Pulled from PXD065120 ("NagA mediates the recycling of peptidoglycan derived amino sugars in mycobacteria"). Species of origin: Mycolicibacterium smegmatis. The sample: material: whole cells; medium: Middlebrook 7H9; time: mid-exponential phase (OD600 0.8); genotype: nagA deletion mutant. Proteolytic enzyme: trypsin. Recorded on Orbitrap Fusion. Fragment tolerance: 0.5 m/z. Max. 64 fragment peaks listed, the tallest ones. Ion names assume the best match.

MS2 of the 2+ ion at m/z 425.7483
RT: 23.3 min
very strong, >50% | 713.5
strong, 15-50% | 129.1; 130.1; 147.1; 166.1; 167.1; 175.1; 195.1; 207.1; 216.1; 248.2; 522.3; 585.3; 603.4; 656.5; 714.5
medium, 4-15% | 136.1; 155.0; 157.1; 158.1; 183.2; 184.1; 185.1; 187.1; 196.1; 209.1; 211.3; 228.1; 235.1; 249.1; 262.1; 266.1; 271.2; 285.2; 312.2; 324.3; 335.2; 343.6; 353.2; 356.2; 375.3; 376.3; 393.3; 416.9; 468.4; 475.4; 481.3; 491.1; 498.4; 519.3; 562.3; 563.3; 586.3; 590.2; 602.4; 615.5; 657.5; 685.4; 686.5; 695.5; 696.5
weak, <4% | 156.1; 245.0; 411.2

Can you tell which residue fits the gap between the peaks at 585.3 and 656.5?
The difference is 71.2, which corresponds to alanine (A), residue mass 71.0.

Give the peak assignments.
713.5,y7
175.1,y1
195.1,b2
714.5,y7 iso1
585.3,y5
656.5,y6
248.2,b3-H2O
498.4,y4
481.3,y4-NH3
266.1,b3
586.3,y5 iso1
563.3,b6
158.1,y1-NH3
353.2,b4
271.2,y2-NH3
335.2,b4-H2O
157.1,y1-H2O
657.5,y6 iso1
695.5,y7-H2O

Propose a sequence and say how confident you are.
{"HGASPLLR": "very high"}

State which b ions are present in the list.
b2, b3, b4 and b6.

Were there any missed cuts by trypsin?
Zero.

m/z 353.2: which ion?
For m/z 353.2, the assignment is b4: the first 4 residues (HGAS), charge 1+.

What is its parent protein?
1,4-alpha-glucan branching enzyme (MSMEG_2349, A0QUV4), residues 132 to 139.